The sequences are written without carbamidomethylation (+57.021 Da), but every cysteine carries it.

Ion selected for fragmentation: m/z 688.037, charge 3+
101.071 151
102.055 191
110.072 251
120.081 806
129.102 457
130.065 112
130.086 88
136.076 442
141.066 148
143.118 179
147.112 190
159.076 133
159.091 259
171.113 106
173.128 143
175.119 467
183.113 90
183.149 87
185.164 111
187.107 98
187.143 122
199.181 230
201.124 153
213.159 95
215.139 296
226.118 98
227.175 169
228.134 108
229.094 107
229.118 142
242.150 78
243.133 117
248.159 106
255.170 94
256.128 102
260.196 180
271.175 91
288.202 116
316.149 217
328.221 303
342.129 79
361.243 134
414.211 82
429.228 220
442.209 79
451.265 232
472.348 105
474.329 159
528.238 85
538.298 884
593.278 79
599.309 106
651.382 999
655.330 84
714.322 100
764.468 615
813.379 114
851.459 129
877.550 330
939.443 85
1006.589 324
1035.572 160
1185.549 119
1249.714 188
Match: GTNPSAWVGSVEILLSYLR, probability 0.99
Mods: none
Calculated mass: 2061.0895 Da
Bond coverage: 12 of 18
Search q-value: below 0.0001
From protein: Protein-glutamine gamma-glutamyltransferase K (Tgm1, Q9JLF6)
Location: 348-366
Taxon: Mus musculus
Observed mass: 2061.089 Da
Order not fixed by the main ion series: G1-T2, N3-A6, G9-V11
Fragment matches:
mz,ion
102.055,imm. E
136.076,imm. Y
141.066,b2-18
159.076,b2
159.091,imm. W
173.128,internal LS-28
175.119,y1
183.113,internal LS-18
187.107,internal SV
199.181,internal IL-28
201.124,internal LS
215.139,internal EI-28
227.175,internal IL
229.118,internal VE
243.133,internal EI
256.128,internal PSA
271.175,y2-17
288.202,y2
316.149,internal SVE
414.211,internal AWVG
442.209,internal PSAW
451.265,y3
528.238,b6
538.298,y4
651.382,y5
714.322,b7
764.468,y6
813.379,b8
877.550,y7
1006.589,y8
1185.549,b12
1249.714,y11

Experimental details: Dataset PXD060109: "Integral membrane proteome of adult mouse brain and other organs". The sample originates from Mus musculus. Peptides were generated by digestion with trypsin.